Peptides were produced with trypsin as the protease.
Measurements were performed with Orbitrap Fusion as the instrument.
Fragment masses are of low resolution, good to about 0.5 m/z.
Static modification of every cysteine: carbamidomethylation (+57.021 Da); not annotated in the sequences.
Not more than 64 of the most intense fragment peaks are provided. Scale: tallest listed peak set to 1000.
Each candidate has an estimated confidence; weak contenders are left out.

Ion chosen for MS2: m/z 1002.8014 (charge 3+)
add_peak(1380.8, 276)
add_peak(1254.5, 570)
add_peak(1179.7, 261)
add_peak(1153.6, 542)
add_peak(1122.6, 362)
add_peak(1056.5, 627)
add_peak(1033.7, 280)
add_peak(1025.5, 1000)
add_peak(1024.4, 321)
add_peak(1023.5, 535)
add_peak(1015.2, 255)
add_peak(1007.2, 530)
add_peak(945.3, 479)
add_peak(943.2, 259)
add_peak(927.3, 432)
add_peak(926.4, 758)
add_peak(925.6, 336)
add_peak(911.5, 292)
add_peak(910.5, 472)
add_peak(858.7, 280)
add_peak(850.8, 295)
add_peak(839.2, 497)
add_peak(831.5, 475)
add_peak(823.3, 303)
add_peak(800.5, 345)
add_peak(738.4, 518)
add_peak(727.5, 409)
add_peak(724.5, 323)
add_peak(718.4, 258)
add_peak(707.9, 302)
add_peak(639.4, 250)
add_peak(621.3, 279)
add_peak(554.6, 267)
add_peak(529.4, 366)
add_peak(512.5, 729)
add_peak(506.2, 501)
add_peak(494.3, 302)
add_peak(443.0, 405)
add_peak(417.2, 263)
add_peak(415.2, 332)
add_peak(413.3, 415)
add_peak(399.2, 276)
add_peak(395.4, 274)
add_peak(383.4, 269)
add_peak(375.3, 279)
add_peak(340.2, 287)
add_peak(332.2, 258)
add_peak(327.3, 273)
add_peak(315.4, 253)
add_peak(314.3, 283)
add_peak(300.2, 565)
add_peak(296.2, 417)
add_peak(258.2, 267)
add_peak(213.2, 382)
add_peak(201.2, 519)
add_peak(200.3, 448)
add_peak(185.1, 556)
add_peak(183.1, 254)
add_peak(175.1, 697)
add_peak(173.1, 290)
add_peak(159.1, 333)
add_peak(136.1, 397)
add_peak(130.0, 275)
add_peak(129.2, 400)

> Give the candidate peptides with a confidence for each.
GNDRPALWIVEEDGAETQVSFADMAER
Certainty: confident

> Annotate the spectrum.
ion	m/z
y1+	175.1
y3+	375.3
y4+	506.2
y5+	621.3
y8+	926.4
y9+	1025.5
y10+	1153.6
y11+	1254.5
y17++	943.2
b8+	910.5
b9+	1023.5
b9++	512.5
b10+	1122.6
W immonium	159.1
b8+ M+1	911.5
y8+ M+1	927.3
b9+ M+1	1024.4

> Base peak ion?
Identity of m/z 1025.5: y9+ - the last 9 residues (VSFADMAER), charge 1+.